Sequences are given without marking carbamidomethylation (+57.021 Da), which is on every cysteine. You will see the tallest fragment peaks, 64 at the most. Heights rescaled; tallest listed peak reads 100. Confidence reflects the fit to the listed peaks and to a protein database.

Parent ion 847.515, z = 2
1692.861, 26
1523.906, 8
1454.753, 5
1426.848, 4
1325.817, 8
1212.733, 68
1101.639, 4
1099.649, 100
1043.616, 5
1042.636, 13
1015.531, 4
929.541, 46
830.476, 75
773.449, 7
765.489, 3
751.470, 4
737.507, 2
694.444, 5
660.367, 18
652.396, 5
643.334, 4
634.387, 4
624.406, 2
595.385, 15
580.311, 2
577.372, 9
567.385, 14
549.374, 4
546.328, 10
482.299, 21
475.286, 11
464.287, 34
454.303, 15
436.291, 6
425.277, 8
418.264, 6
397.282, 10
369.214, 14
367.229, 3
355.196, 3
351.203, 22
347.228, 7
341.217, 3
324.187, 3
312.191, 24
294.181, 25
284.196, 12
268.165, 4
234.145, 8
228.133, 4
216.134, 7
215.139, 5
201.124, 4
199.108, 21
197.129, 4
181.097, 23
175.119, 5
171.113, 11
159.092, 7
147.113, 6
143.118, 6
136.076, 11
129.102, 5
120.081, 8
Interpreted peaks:
  147.113 y1+
  234.145 y2+
  347.228 y3+
  418.264 y4+
  475.286 y5+
  546.328 y6+
  660.367 y7+
  773.449 y8+
  830.476 y9+
  929.541 y10+
  1042.636 y11+
  1099.649 y12+
  1212.733 y13+
  1325.817 y14+
  1426.848 y15+
  1523.906 y16+
  171.113 b2+
  268.165 b3+
  369.214 b4+
  482.299 b5+
  595.385 b6+
  652.396 b7+
  765.489 b8+
  129.102 y1-H2O+
  216.134 y2-H2O+
  643.334 y7-NH3+
  351.203 b4-H2O+
  464.287 b5-H2O+
  577.372 b6-H2O+
  634.387 b7-H2O+
  143.118 a2+
  341.217 a4+
  454.303 a5+
  567.385 a6+
  624.406 a7+
  181.097 internal PT-H2O
  197.129 internal TI-H2O
  199.108 internal PT
  201.124 internal LS
  215.139 internal TI
  228.133 internal LN
  284.196 internal ILG
  294.181 internal LPT-H2O
  312.191 internal LPT
  397.282 internal ILGL
  425.277 internal LPTI
Leading candidate: GLPTILGLVGLNAGALSK
Match confidence: very high, 99%
Lower-ranked matches: none
Modified residues: none
Calculated mass: 1693.0138 Da
Backbone bonds with an ion: 16 of 17
Source protein: Fatty acid hydroxylase domain-containing protein (SMACR_08886, A0A8S9A0R0)
Residues whose order the peaks leave open: G1-L2

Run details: The origin of the sample is Sordaria macrospora. Experimental condition: material: mycelium; medium: biomalt maize medium (BMM), liquid; time: 3 days growth; extract: anti-TagRFP-T pulldown, in-gel tryptic digest. Digestion enzyme: trypsin. The data come from Q Exactive HF. These are deconvoluted peaks, so an ion of higher charge, the precursor included, can appear at its 1+ m/z.